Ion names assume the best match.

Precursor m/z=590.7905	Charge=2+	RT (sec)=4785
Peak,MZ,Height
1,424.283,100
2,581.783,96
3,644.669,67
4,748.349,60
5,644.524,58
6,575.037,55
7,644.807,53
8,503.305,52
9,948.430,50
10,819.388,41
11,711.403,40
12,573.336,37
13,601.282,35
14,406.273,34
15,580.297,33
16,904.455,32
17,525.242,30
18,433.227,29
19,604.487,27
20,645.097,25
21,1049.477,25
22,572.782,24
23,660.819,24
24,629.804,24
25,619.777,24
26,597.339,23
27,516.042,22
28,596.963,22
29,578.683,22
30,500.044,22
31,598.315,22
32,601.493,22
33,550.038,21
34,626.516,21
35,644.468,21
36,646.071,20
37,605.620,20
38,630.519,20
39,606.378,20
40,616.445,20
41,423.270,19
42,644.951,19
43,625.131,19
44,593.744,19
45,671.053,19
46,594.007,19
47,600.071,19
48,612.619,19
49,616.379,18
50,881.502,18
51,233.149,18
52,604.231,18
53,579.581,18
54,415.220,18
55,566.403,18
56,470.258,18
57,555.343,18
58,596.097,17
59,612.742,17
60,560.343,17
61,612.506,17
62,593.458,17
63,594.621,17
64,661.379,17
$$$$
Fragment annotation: y2 233.149; y4 433.227; y5 580.297; b5 601.282; b6 748.349; b7 819.388; b8 948.430; b9 1049.477; y4-H2O 415.220; p-H2O 2+ 581.783
Candidates: {"TEIEQFAETL": 0.99}
Modified residues: none; Elemental formula: C52H81N11O20; Theoretical neutral mass: 1179.5659 Da; Mass error: +0.4 ppm; Share of listed intensity explained: 22%; Protein's organism: Homo sapiens; Residues the ladder does not order: T1-Q5

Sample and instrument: The sample was sourced from Homo sapiens. Experimental condition: material: tumor tissue; clinical group: clear cell renal cell carcinoma; extract: HLA class I peptides (W6/32 immunoprecipitation). Enzyme field: none; sample not digested. The spectra come from LTQ Orbitrap, and fragmentation was by CID.